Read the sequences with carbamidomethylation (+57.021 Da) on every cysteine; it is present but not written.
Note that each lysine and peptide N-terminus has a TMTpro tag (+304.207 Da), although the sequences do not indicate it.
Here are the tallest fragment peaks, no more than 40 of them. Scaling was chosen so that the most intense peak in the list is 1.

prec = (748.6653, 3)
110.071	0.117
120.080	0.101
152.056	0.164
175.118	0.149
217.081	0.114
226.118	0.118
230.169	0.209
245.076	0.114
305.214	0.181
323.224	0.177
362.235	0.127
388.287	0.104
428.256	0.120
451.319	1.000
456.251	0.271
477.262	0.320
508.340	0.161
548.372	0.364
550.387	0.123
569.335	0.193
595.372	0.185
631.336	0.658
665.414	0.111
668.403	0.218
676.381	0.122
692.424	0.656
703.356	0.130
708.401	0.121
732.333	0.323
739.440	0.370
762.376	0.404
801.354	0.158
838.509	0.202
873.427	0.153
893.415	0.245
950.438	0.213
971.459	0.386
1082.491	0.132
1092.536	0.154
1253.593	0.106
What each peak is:
631.336 b4
762.376 b5
971.459 y9-H3PO4
732.333 y6
893.415 b6
950.438 b7
305.214 tag ion
801.354 y7-H3PO4
175.118 y1
362.235 b1
1253.593 y12-H3PO4
Possible identities:
1. GPGDMMGPQGLS(ph)PEEMAR	99%
Elemental formula: C83[13C]7H148N23[15N]2O33PS3
Calculated monoisotopic mass: 2242.9747 Da
Precursor error: -0.3 ppm
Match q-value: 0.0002
Observed mass: 2242.974 Da

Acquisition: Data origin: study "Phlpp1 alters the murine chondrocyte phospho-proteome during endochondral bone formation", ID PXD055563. The sample was obtained from Mus musculus. Sample conditions: material: chondrocytes; extract: phosphopeptide enriched (Fe-NTA); fraction: 01. Digestion protease: trypsin. The mass spectrometer used for acquisition was Orbitrap Fusion Lumos.